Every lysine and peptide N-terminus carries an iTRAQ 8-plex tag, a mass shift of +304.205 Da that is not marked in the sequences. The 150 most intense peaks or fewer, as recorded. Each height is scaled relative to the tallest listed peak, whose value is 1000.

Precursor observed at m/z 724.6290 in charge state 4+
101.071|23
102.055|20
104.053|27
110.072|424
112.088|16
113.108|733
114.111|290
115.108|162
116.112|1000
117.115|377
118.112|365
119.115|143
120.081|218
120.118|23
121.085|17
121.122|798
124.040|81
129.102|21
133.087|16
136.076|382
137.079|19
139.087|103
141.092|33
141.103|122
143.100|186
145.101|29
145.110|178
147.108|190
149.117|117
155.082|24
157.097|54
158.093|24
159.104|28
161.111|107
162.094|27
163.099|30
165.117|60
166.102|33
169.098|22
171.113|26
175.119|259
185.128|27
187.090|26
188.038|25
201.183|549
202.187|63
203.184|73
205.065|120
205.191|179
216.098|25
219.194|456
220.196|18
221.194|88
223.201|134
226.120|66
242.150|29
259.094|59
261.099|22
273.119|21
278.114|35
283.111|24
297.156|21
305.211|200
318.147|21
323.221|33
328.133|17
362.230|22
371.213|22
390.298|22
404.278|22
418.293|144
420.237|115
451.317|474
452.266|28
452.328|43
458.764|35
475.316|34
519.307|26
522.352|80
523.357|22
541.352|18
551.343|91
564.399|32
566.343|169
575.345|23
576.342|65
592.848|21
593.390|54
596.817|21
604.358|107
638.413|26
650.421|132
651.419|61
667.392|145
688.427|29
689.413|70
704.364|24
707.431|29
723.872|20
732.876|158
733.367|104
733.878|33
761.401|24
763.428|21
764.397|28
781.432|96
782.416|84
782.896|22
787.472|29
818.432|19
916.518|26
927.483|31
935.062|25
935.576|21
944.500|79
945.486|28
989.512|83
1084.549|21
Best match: FVVHEFEGTGGVALGM[Oxidation]YNTDK
Assignment confidence: 0.90
Mods: oxidation on M16
Molecular formula: C116[13C]14H199N31[15N]2O39S
Share of listed intensity explained: 55%
Backbone bonds with an ion: 13 of 20
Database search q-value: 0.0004
Source protein: Isocitrate dehydrogenase [NADP] (A0A3Q1FSA6)
Position in protein: 228-248
Protein's organism: Acanthochromis polyacanthus
Residues the ladder does not order: F1-V2, F6-E7, G8-G10, A13-M16
Fragment assignments:
- 116.112: reporter ion
- 121.122: reporter ion
- 113.108: reporter ion
- 451.317: y(1)
- 110.072: imm. H
- 136.076: imm. Y
- 117.115: reporter ion
- 118.112: reporter ion
- 114.111: reporter ion
- 305.211: whole tag
- 566.343: y(2)
- 115.108: reporter ion
- 732.876: b(11)^2
- 667.392: y(3)
- 119.115: reporter ion
- 650.421: b(3)
- 781.432: y(4)
- 551.343: b(2)
- 782.416: b(12)^2
- 944.500: y(5)
- 651.419: b(3) isotope
- 458.764: b(5)^2
- 927.483: y(5)-NH3
- 242.150: internal ALG
- 787.472: b(4)
- 764.397: y(4)-NH3
- 104.053: imm. M
- 916.518: b(5)
- 216.098: internal GTG
- 704.364: b(10)^2
- 120.118: reporter ion
- 596.817: b(7)^2
- 273.119: internal GTGG
- 763.428: y(4)-H2O
- 318.147: internal LGM[Oxidation]
- 102.055: imm. E
- 137.079: imm. Y isotope

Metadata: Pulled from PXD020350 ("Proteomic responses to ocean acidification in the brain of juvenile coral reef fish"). This sample is of Acanthochromis polyacanthus origin. Sample conditions: material: whole brain; time: juvenile, 5 weeks old; extract: protein, tryptic peptides, SCX fractionated; mixed channels: control and elevated CO2 (short-term, long-term, inter-generational) for sensitive and tolerant parental phenotypes. Digested with trypsin. Tandem mass spectra were obtained on Q Exactive HF.